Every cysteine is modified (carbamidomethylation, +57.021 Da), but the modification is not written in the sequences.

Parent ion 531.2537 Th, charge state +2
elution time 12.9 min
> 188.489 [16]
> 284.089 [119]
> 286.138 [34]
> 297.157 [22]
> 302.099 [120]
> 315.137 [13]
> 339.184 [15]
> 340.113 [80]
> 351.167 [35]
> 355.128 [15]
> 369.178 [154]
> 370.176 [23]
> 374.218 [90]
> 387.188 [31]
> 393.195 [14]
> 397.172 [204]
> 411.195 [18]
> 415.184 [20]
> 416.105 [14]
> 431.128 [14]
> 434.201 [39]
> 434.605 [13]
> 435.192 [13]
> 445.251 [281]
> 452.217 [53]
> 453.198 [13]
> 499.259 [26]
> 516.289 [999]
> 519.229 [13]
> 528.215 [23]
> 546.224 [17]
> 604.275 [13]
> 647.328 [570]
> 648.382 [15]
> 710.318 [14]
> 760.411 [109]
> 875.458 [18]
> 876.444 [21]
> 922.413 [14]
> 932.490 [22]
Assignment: EGDLMAAQAR, confident
Monoisotopic mass: 1060.4971 Da
Error: -4.0 ppm
Backbone bonds with an ion: 5 of 9
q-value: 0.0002
Interpreted peaks: 284.089 is b3-H2O | 286.138 is internal GDL | 302.099 is b3 | 374.218 is y3 | 387.188 is a4 | 397.172 is b4-H2O | 415.184 is b4 | 445.251 is y4 | 499.259 is y5-NH3 | 516.289 is y5 | 528.215 is b5-H2O | 546.224 is b5 | 647.328 is y6 | 760.411 is y7

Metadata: Material from Ovis aries was analysed. Cleavage enzyme: trypsin. The measurements were made on timsTOF Pro.